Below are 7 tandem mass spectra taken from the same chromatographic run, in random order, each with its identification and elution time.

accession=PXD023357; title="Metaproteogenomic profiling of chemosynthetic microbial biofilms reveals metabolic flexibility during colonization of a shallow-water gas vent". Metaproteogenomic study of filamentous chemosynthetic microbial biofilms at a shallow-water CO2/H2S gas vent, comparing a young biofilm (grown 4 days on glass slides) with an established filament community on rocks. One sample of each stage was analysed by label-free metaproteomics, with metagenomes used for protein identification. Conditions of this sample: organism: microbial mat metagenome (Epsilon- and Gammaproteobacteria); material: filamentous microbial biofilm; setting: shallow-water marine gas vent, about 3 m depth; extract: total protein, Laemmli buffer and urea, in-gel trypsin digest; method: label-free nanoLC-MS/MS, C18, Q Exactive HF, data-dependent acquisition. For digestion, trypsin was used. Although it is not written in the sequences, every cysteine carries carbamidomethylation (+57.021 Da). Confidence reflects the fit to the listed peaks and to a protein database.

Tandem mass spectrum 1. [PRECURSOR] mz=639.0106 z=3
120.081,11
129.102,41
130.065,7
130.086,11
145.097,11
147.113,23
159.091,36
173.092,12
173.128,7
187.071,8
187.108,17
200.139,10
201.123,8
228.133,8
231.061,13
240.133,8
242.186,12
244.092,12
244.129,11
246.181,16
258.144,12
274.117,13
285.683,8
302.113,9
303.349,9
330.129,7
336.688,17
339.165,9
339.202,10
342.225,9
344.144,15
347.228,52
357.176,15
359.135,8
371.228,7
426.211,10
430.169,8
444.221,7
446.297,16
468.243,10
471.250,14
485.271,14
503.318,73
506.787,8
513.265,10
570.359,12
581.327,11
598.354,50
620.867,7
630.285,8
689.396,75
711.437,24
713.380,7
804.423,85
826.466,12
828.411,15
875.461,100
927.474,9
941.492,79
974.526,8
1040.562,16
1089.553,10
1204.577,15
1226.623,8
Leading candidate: LKENIIDDVADWGVTVK [99%]
Peak assignments: 875.461 [y8] | 804.423 [y7] | 941.492 [b8] | 689.396 [y6] | 503.318 [y5] | 347.228 [y3] | 598.354 [b5] | 129.102 [y1-H2O] | 159.091 [imm(W)] | 711.437 [b6] | 147.113 [y1] | 336.688 [y6-NH3^2] | 1040.562 [b9] | 446.297 [y4] | 246.181 [y2] | 357.176 [ENI internal] | 1204.577 [y11] | 344.144 [IDD internal] | 828.411 [y15-H2O^2] | 485.271 [b4] | 471.250 [b8^2] | 274.117 [DW-CO internal] | 231.061 [DD internal] | 242.186 [b2] | 570.359 [a5] | 258.144 [KE internal] | 826.466 [b7] | 244.092 [EN internal] | 581.327 [b5-NH3] | 130.086 [y1-NH3] | 200.139 [NI-CO internal] | 1089.553 [y10] | 468.243 [b4-NH3] | 302.113 [DW internal] | 339.165 [ENI-H2O internal] | 1226.623 [b11] | 228.133 [NI internal] | 201.123 [VT internal] | 187.071 [AD internal] | 974.526 [y9] | 359.135 [DWG internal] | 240.133 [KE-H2O internal] | 430.169 [ADWG internal] | 330.129 [DDV internal] | 444.221 [WGVT internal] | 173.128 [VT-CO internal] | 371.228 [b3]
Recorded at 137.9 min

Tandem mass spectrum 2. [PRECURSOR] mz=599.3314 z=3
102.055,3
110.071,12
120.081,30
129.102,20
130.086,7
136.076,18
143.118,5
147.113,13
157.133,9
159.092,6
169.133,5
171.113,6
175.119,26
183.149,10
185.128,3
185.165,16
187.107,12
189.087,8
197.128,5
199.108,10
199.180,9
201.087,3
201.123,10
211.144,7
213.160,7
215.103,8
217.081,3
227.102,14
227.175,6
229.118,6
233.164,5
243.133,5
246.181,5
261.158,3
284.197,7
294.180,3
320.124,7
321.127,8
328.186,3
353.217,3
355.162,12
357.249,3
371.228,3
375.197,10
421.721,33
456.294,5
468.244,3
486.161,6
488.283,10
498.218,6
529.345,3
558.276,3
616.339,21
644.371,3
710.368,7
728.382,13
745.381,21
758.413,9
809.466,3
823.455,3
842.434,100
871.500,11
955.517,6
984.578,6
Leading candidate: LVEESLGLLPEQLAER [99%]
Peak assignments: 842.434 [y7] | 421.721 [y7^2] | 175.119 [y1] | 616.339 [y5] | 745.381 [y6] | 185.165 [a2] | 227.102 [PE internal] | 728.382 [b7] | 355.162 [PEQ internal] | 201.123 [SL internal] | 375.197 [y3] | 488.283 [y4] | 199.108 [PE-CO internal] | 183.149 [LP-CO internal] | 199.180 [LL-CO internal] | 157.133 [LA-CO internal] | 189.087 [ES-CO internal] | 213.160 [b2] | 710.368 [b7-H2O] | 211.144 [LP internal] | 284.197 [LGL internal] | 227.175 [LL internal] | 171.113 [LG internal] | 955.517 [y8] | 229.118 [VE internal] | 143.118 [LG-CO internal] | 201.087 [AE internal] | 217.081 [ES internal] | 558.276 [b5] | 185.128 [LA internal] | 468.244 [LPEQ internal] | 371.228 [SLGL internal] | 823.455 [b8-H2O] | 102.055 [imm(E)]
Recorded at 138.9 min

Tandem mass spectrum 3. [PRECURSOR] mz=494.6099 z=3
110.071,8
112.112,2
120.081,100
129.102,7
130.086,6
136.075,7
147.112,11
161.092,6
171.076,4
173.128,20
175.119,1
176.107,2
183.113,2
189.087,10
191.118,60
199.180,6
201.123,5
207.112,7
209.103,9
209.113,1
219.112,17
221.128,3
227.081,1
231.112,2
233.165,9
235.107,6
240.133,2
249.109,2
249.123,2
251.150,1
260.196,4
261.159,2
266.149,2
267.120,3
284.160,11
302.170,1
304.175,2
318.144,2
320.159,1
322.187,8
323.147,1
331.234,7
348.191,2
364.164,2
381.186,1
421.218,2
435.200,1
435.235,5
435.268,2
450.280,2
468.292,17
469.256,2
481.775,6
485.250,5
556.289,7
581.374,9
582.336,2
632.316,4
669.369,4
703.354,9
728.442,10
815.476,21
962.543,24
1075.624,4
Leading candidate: AFTSIFSFIHALK [99%]
Peak assignments: 120.081 [imm(F)] | 191.118 [a2] | 962.543 [y8] | 815.476 [y7] | 173.128 [SI-CO internal] | 219.112 [b2] | 468.292 [y4] | 284.160 [TSI-H2O internal] | 147.112 [y1] | 189.087 [TS internal] | 728.442 [y6] | 233.165 [IF-CO internal] | 581.374 [y5] | 209.103 [HA internal] | 110.071 [imm(H)] | 322.187 [IHA internal] | 129.102 [y1-H2O] | 207.112 [FS-CO internal] | 331.234 [y3] | 481.775 [y8^2] | 161.092 [TS-CO internal] | 130.086 [y1-NH3] | 235.107 [FS internal] | 201.123 [SI internal] | 485.250 [SFIH internal] | 1075.624 [y9] | 171.076 [TS-H2O internal] | 260.196 [y2] | 221.128 [FT-CO internal] | 183.113 [SI-H2O internal] | 231.112 [FT-H2O internal] | 469.256 [FIHA internal] | 249.123 [FT internal] | 435.268 [IHAL internal] | 348.191 [SIF internal] | 261.159 [IF internal] | 450.280 [y4-H2O] | 251.150 [IH internal] | 320.159 [b3] | 302.170 [TSI internal]
Recorded at 154.5 min

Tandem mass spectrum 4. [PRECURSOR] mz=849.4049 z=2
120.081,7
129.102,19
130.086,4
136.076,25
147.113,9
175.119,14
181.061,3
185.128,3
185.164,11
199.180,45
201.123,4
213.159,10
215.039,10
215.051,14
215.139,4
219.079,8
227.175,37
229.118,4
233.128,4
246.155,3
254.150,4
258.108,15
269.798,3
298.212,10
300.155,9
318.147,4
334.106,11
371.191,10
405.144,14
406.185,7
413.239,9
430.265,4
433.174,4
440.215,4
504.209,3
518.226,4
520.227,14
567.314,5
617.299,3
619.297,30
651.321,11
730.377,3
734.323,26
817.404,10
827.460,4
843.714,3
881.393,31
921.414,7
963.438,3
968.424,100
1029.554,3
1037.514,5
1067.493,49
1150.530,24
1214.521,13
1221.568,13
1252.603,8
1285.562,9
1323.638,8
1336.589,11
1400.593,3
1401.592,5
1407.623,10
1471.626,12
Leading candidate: LLADAM(ox)VSFDVNCAR [99%]
Peak assignments: 968.424 [y8] | 1067.493 [y9] | 199.180 [a2] | 227.175 [b2] | 881.393 [y7] | 619.297 [y5] | 734.323 [y6] | 1150.530 [y10-CH4SO] | 258.108 [ADA internal] | 405.144 [ADAM(ox) internal] | 520.227 [y4] | 175.119 [y1] | 1221.568 [y11-CH4SO] | 1214.521 [y10] | 1471.626 [y13] | 1336.589 [y12-CH4SO] | 334.106 [DAM(ox) internal] | 817.404 [b8] | 1407.623 [y13-CH4SO] | 298.212 [b3] | 371.191 [LADA internal] | 300.155 [LAD internal] | 1285.562 [y11] | 413.239 [b4] | 219.079 [AM(ox) internal] | 120.081 [imm(F)] | 406.185 [y3] | 567.314 [b6-CH4SO] | 1401.592 [y12 13C] | 318.147 [AM(ox)V internal] | 433.174 [DAM(ox)V internal] | 1400.593 [y12] | 246.155 [y2] | 185.128 [LA internal] | 730.377 [b7]
Recorded at 120.8 min

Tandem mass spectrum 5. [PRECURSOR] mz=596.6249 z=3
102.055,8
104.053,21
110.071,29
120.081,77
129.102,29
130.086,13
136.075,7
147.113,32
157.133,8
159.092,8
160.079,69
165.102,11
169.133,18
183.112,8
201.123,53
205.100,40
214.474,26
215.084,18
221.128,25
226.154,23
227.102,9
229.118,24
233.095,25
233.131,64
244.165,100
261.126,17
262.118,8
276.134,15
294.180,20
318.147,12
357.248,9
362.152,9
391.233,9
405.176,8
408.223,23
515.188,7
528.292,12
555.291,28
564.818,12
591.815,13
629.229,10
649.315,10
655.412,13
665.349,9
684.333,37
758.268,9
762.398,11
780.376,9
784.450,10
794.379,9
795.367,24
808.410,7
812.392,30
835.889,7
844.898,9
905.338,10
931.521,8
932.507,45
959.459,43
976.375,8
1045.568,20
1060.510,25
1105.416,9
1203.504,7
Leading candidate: VEDDFHNFEALNLPK [99%]
Peak assignments: 244.165 [y2] | 120.081 [imm(F)] | 201.123 [a2] | 147.113 [y1] | 129.102 [y1-H2O] | 110.071 [imm(H)] | 229.118 [b2] | 226.154 [y2-H2O] | 1045.568 [y9] | 591.815 [y10^2] | 655.412 [y6] | 130.086 [y1-NH3] | 784.450 [y7] | 844.898 [y14^2] | 357.248 [y3] | 780.376 [y13^2] | 665.349 [y11^2] | 102.055 [imm(E)] | 931.521 [y8] | 515.188 [DDFH internal] | 835.889 [y14-H2O^2]
Recorded at 127.0 min

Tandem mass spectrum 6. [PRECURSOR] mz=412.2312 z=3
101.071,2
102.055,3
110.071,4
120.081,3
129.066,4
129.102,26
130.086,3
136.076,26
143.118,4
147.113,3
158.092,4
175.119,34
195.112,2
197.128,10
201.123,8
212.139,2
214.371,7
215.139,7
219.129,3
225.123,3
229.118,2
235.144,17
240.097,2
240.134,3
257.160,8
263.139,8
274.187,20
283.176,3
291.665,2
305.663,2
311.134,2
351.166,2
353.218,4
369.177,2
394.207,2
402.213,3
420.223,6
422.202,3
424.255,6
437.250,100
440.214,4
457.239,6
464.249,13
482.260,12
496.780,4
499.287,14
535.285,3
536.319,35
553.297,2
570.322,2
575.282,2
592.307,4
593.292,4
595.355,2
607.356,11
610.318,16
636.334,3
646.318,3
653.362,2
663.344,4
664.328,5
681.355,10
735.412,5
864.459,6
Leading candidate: EIKEQAVYVR [99%]
Peak assignments: 437.250 [y3] | 536.319 [y4] | 175.119 [y1] | 136.076 [imm(Y)] | 274.187 [y2] | 235.144 [VY-CO internal] | 610.318 [b5-H2O] | 499.287 [IKEQ internal] | 482.260 [b4-H2O] | 607.356 [y5] | 681.355 [b6-H2O] | 257.160 [y2-NH3] | 263.139 [VY internal] | 215.139 [a2] | 420.223 [y3-NH3] | 457.239 [KEQA internal] | 864.459 [y7] | 735.412 [y6] | 496.780 [y8^2] | 353.218 [b3-H2O] | 158.092 [y1-NH3] | 102.055 [a1] | 225.123 [b2-H2O] | 219.129 [y3^2] | 101.071 [imm(Q)] | 305.663 [b5-H2O^2]
Recorded at 52.7 min

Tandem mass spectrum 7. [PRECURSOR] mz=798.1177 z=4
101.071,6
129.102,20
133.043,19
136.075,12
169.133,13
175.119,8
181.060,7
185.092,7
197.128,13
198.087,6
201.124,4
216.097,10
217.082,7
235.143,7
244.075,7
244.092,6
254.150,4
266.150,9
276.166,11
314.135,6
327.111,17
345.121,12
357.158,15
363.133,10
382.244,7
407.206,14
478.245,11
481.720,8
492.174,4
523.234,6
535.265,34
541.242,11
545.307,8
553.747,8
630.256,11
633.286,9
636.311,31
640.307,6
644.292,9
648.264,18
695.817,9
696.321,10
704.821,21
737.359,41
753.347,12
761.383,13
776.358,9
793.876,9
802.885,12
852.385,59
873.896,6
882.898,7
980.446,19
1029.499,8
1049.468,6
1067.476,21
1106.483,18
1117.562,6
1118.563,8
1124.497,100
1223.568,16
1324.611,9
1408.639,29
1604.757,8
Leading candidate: ASGM(ox)EGVKPGVYSEPVCTTVGSQDTTGAMTR [99%]
Peak assignments: 1124.497 [y11] | 852.385 [y8] | 737.359 [y7] | 535.265 [y5] | 636.311 [y6] | 1408.639 [b14] | 704.821 [b14^2] | 1067.476 [y10] | 133.043 [imm(C(cam))] | 980.446 [y9] | 1106.483 [y11-H2O] | 648.264 [b7] | 1223.568 [y12] | 357.158 [PVC internal] | 407.206 [y3] | 197.128 [PV internal] | 169.133 [PV-CO internal] | 802.885 [b16^2] | 345.121 [b4-H2O] | 136.075 [imm(Y)] | 753.347 [b15^2] | 276.166 [y2] | 630.256 [b7-H2O] | 478.245 [y4] | 363.133 [b4] | 696.321 [b14-H2O^2 13C] | 216.097 [b3] | 633.286 [PGVYSE internal] | 695.817 [b14-H2O^2] | 1324.611 [y13] | 776.358 [b8] | 175.119 [y1] | 1029.499 [b11] | 481.720 [y9-H2O^2] | 553.747 [y11-H2O^2] | 1604.757 [b16] | 382.244 [GVKP internal] | 217.082 [SE internal] | 882.898 [b17^2] | 873.896 [b17-H2O^2] | 640.307 [b13^2] | 1049.468 [y10-H2O] | 198.087 [b3-H2O] | 101.071 [imm(Q)] | 314.135 [SEP internal] | 244.092 [QD internal] | 492.174 [b5] | 201.124 [TV internal] | 254.150 [PGV internal]
Recorded at 88.9 min